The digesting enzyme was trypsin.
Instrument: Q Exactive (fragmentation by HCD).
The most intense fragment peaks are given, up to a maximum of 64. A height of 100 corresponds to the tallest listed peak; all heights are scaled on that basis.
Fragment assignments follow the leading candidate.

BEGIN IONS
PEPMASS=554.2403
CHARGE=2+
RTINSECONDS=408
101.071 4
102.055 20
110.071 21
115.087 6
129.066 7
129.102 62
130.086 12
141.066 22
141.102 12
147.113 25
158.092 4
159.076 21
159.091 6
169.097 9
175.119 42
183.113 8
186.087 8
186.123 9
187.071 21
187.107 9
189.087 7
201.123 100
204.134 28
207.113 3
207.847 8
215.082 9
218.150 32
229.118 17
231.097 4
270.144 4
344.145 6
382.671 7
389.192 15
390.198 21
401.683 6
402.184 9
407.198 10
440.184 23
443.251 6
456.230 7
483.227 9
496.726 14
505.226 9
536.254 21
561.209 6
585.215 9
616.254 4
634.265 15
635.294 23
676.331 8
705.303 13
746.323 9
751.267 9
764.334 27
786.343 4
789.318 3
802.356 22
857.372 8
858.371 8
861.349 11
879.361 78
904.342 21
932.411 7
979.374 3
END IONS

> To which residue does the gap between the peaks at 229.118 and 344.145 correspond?
The match is aspartate (D): gap 115.027, residue mass 115.027.

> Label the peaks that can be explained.
147.11 y1; 204.13 y2; 635.29 y5; 764.33 y6; 382.67 y6 2+; 879.36 y7; 440.18 y7 2+; 496.73 y8 2+; 229.12 b2; 344.15 b3; 789.32 b6; 904.34 b7; 129.10 y1-H2O; 130.09 y1-NH3; 186.12 y2-H2O; 187.11 y2-NH3; 746.32 y6-H2O; 861.35 y7-H2O; 201.12 a2; 561.21 internal-DQ(+0.98)C(+57.02)R

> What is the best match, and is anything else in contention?
DLDQ(+0.98)C(+57.02)RDGK
How sure: near certain, 99%

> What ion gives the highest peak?
That's a2 at m/z 201.123, in other words the first 2 residues (DL), charge 1+, minus CO.

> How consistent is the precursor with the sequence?
Taking 554.2404 as the calculated m/z, the error equals -0.2 ppm.